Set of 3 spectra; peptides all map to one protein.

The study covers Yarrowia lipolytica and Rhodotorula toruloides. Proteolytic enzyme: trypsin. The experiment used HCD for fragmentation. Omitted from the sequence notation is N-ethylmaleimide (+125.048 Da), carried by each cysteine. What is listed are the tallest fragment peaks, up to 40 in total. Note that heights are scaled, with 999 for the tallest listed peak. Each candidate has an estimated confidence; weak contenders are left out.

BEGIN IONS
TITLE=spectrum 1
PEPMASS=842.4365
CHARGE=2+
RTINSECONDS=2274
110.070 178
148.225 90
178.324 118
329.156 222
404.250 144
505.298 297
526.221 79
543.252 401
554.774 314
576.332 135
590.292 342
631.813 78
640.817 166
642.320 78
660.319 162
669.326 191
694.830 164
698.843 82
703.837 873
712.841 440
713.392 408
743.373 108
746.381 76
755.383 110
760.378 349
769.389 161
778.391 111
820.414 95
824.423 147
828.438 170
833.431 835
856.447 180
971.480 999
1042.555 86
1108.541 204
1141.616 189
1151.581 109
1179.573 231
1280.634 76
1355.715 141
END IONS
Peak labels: 404.250 [y4], 505.298 [y5], 576.332 [y6], 713.392 [y7], 1042.555 [y10], 1141.616 [y11], 1355.715 [y13], 329.156 [b3], 543.252 [b5], 642.320 [b6], 743.373 [b7], 856.447 [b8], 971.480 [b9], 1108.541 [b10], 554.774 [b10 2+], 1179.573 [b11], 590.292 [b11 2+], 1280.634 [b12], 640.817 [b12 2+], 669.326 [b13 2+], 712.841 [b14 2+], 769.389 [b15 2+], 755.383 [y15-H2O 2+], 526.221 [b5-NH3], 631.813 [b12-H2O 2+], 660.319 [b13-H2O 2+], 703.837 [b14-H2O 2+], 760.378 [b15-H2O 2+], 1151.581 [a11], 833.431 [prec-H2O 2+], 110.070 [H immonium]
Hits:
1) RGDVDVTIDHATGSIK [almost certain]

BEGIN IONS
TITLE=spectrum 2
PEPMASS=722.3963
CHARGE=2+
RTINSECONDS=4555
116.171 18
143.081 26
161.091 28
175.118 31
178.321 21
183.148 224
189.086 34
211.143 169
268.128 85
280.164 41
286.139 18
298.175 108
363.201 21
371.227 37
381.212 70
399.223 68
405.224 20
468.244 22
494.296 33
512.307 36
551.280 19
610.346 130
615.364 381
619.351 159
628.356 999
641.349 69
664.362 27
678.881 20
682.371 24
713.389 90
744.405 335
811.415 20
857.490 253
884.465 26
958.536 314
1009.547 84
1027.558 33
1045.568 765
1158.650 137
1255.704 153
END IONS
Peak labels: 175.118 [y1], 405.224 [y3], 615.364 [y5], 744.405 [y6], 857.490 [y7], 958.536 [y8], 1045.568 [y9], 1158.650 [y10], 1255.704 [y11], 628.356 [y11 2+], 678.881 [y12 2+], 189.086 [b2], 286.139 [b3], 399.223 [b4], 1027.558 [y9-H2O], 619.351 [y11-H2O 2+], 268.128 [b3-H2O], 381.212 [b4-H2O], 468.244 [b5-H2O], 682.371 [b7-H2O], 811.415 [b8-H2O], 161.091 [a2], 371.227 [a4], 713.389 [prec-H2O 2+], 183.148 [int. PL-CO], 211.143 [int. PL], 280.164 [int. PLS-H2O], 298.175 [int. PLS], 512.307 [int. PLSTL], 641.349 [int. PLSTLE]
Hits:
1) STPLSTLEPIMVR [almost certain]

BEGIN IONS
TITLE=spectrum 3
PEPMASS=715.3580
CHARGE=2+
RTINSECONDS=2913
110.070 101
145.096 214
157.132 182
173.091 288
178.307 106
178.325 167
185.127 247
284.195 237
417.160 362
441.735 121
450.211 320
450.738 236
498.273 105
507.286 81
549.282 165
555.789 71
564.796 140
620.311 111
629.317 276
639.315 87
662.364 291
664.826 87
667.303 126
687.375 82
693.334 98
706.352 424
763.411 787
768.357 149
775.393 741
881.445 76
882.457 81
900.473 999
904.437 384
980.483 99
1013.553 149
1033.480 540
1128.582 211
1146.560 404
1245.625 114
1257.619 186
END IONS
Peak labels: 450.211 [y4], 549.282 [y5], 662.364 [y6], 763.411 [y7], 900.473 [y8], 450.738 [y8 2+], 1013.553 [y9], 507.286 [y9 2+], 1128.582 [y10], 564.796 [y10 2+], 1257.619 [y11], 629.317 [y11 2+], 664.826 [y12 2+], 173.091 [b2], 417.160 [b4], 667.303 [b6], 768.357 [b7], 881.445 [b8], 882.457 [y8-H2O], 441.735 [y8-H2O 2+], 498.273 [y9-H2O 2+], 555.789 [y10-H2O 2+], 620.311 [y11-H2O 2+], 145.096 [a2], 706.352 [prec-H2O 2+], 110.070 [H immonium]
Hits:
1) TAEDIHTLVGMSR [almost certain]
Likely also present: AIVLEEPTTEATR, charge 2, m/z 715.38; its peaks: 185.127 [b2], 284.195 [b3], 775.393 [y7], 904.437 [y8], 1033.480 [y9], 1146.560 [y10], 1245.625 [y11]

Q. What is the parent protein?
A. Eukaryotic translation initiation factor 3 subunit A (TIF32, A0A511K8Y7, Rhodotorula toruloides).